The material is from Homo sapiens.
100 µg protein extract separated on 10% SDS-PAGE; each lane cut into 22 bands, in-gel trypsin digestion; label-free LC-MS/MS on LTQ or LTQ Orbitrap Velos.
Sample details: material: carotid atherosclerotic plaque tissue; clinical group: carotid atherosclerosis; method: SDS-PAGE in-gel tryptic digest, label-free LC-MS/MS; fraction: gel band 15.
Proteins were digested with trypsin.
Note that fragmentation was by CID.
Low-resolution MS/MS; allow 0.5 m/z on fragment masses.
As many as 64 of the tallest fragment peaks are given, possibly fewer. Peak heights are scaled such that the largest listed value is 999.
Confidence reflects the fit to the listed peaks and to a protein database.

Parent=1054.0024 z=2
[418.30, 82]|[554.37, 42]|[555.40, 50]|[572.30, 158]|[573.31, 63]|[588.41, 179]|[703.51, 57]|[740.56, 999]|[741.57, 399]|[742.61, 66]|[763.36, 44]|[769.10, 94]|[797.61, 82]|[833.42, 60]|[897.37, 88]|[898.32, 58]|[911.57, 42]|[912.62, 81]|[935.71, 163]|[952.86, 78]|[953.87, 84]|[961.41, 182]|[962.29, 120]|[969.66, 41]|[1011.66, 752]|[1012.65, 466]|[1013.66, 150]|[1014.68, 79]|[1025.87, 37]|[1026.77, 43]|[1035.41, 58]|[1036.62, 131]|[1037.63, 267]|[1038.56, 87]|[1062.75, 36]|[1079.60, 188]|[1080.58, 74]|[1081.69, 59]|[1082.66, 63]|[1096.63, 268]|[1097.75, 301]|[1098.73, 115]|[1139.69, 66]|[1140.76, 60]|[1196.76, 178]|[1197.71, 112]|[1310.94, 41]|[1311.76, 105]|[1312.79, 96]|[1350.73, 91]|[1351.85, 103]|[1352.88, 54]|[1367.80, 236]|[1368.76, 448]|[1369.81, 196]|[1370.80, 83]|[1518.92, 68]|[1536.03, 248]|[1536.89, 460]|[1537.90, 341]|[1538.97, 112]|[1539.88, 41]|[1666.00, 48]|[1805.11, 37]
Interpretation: SVQQEPQNGGAPC[Propionamide]PPLEER (likely, 75%)
Annotated peaks: 740.56 [y6], 1011.66 [y8], 1012.65 [y8 iso1], 741.57 [y6 iso1], 1096.63 [b11], 1536.03 [y14], 1367.80 [b13], 1079.60 [b11-NH3], 961.41 [y17++], 1196.76 [y11], 572.30 [b5], 1197.71 [y11 iso1], 1350.73 [b13-NH3], 897.37 [y16++], 797.61 [b7], 1080.58 [b11-NH3 iso1], 1518.92 [y14-NH3], 1139.69 [y10], 573.31 [b5 iso1], 1082.66 [y9], 1140.76 [y10 iso1], 555.40 [b5-NH3], 554.37 [b5-H2O], 911.57 [b8]